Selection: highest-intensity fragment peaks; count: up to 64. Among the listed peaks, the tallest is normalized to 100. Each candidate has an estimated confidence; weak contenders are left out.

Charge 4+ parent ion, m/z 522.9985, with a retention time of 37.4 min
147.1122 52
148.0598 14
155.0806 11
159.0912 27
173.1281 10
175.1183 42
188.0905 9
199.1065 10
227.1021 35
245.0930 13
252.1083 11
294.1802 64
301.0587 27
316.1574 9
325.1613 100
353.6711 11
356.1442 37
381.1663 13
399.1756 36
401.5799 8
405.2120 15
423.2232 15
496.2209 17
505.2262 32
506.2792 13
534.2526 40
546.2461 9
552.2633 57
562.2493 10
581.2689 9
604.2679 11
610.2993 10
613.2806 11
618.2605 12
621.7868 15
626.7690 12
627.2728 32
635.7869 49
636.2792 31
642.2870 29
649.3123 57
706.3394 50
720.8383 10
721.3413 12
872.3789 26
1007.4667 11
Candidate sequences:
1) FNHFDKDHTGALGPEEFK: 99%
Modified residues: none
Monoisotopic mass: 2087.9701 Da
Error: -2.5 ppm
Explained intensity: 70%
Backbone bonds with an ion: 9 of 17
Measured neutral mass: 2087.965 Da
Specificity: one end was not made by the enzyme
Order not shown by the fragments: F1-H3, D5-A11
Fragment ions: 147.1122 is y1; 155.0806 is int GP; 199.1065 is int PE-CO; 227.1021 is int PE; 245.0930 is b2-NH3; 252.1083 is int NH; 294.1802 is y2; 316.1574 is y5-H2O^2+; 325.1613 is y5^2+; 353.6711 is y6^2+; 356.1442 is int PEE; 381.1663 is b3-H2O; 399.1756 is b3; 405.2120 is y3-H2O; 423.2232 is y3; 534.2526 is y4-H2O; 546.2461 is b4; 552.2633 is y4; 626.7690 is b11-H2O^2+; 627.2728 is b11-NH3^2+; 635.7869 is b11^2+; 642.2870 is y12-NH3^2+; 649.3123 is y5; 706.3394 is y6; 720.8383 is b13^2+; 721.3413 is b13^2+ isotope

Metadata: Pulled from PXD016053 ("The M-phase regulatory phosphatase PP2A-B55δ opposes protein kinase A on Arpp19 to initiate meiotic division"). The sample is from Xenopus laevis. The protease used was trypsin. Acquisition was done on Q Exactive Plus.